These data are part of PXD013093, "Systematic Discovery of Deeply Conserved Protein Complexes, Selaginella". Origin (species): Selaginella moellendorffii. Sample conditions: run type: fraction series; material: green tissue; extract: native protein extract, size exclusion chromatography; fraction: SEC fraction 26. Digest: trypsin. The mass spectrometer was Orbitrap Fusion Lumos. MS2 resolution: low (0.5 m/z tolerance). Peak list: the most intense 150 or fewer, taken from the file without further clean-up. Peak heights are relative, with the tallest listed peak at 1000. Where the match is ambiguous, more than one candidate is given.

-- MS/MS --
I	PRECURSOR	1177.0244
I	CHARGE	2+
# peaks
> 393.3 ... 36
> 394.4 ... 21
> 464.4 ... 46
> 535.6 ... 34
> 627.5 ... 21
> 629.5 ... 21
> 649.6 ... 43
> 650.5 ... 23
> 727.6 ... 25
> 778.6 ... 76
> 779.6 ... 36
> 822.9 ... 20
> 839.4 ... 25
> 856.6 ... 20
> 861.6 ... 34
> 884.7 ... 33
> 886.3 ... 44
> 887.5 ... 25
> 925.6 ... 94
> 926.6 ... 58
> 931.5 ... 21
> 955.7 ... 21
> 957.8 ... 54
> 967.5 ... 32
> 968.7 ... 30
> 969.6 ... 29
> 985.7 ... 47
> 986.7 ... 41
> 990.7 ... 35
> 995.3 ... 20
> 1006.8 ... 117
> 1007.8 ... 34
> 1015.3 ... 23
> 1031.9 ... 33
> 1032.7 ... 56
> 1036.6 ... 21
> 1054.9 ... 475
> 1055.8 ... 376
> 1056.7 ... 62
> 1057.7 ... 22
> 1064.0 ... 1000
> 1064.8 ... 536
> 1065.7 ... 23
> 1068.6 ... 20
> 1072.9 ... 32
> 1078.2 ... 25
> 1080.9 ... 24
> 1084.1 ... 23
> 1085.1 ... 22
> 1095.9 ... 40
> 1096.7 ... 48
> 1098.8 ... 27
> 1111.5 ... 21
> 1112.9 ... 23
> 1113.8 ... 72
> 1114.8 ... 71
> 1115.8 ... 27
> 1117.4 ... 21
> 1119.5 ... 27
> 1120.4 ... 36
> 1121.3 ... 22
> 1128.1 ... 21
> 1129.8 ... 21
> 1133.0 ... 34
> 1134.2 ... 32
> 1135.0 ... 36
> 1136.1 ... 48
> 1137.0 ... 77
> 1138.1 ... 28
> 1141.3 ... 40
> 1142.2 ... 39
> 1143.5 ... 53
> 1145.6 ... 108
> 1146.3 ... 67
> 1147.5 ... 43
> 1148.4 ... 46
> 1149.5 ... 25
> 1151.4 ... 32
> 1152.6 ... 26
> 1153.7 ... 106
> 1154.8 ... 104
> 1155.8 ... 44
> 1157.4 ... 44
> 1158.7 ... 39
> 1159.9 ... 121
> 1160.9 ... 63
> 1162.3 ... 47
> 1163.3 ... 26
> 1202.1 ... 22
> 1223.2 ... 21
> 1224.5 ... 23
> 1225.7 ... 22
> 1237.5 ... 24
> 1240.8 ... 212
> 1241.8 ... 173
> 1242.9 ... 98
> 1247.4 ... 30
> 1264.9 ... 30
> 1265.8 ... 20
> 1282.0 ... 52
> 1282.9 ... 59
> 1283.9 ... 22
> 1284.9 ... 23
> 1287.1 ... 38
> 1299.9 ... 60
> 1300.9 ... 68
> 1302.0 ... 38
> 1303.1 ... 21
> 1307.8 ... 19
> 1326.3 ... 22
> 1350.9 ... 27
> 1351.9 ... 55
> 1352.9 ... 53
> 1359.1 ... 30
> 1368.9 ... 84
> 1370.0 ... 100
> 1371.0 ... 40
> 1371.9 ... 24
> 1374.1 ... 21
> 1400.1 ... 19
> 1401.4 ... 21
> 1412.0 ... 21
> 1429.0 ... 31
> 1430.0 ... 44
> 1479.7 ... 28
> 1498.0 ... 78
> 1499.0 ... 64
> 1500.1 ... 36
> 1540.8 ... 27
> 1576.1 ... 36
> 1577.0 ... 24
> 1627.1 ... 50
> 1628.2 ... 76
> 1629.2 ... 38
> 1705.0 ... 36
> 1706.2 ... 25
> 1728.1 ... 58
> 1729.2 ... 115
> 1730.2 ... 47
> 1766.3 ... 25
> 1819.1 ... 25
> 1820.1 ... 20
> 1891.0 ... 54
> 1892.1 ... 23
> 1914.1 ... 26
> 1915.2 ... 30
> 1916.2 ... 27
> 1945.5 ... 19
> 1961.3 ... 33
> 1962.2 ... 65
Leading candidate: LNPDWTEEQSVEM(ox)ENAAFAR
Reliability: firm
Runners-up: none found
Chemical formula: C100H149N27O37S
Mass error: +0.6 ppm
Share of listed intensity explained: 21%
Observed mass: 2352.034 Da
Order not shown by the fragments: L1-D4, W5-T6, V11-E12, A17-R20
Peaks accounted for: 1054.9 y9 or y18-H2O++, 1240.8 y11, 1241.8 y11 iso1, 1153.7 y10, 925.6 y8, 1368.9 y12, 778.6 y7, 1113.8 b9, 926.6 y8 iso1, 1096.7 b9-NH3, 985.7 b8, 464.4 y4, 649.6 y6, 779.6 y7 iso1, 535.6 y5, 1915.2 y16 iso1, 1350.9 y12-H2O, 1914.1 y16, 727.6 b6, 650.5 y6 iso1, 1036.6 y9-H2O, 856.6 b7